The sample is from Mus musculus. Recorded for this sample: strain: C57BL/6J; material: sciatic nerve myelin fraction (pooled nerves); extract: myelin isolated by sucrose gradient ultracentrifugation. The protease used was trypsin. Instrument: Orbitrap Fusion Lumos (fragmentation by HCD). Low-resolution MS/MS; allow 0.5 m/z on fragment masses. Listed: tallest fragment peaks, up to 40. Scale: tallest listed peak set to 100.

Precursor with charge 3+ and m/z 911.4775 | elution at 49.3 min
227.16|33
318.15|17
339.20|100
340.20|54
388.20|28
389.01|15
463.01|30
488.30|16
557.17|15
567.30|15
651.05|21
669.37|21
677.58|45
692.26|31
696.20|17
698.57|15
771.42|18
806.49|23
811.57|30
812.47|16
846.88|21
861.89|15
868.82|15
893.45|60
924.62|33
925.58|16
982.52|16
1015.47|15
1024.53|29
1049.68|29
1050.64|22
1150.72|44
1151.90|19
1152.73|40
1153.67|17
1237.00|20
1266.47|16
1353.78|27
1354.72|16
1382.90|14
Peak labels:
- y4, 318.15
- b3-H2O, 339.20
- b8^2, 463.01
- y6, 488.30
- b12^2, 692.26
- b6, 698.57
- y9, 806.49
- b7, 811.57
- b7 iso1, 812.47
- y10, 893.45
- b8, 924.62
- b8 iso1, 925.58
- y12, 1049.68
- y12 iso1, 1050.64
- y13, 1150.72
- y13 iso1, 1151.90
- b10, 1152.73
- b10 iso1, 1153.67
- b12, 1382.90
Interpretation: RAELVEIIVETEAQTGVSGFNVAGGGK at M+1, tentative, 55%; or RAELVEIIVETEAQ(deam)TGVSGFNVAGGGK, speculative, 25%
Neutral mass: 2731.411 Da (M+1 peak)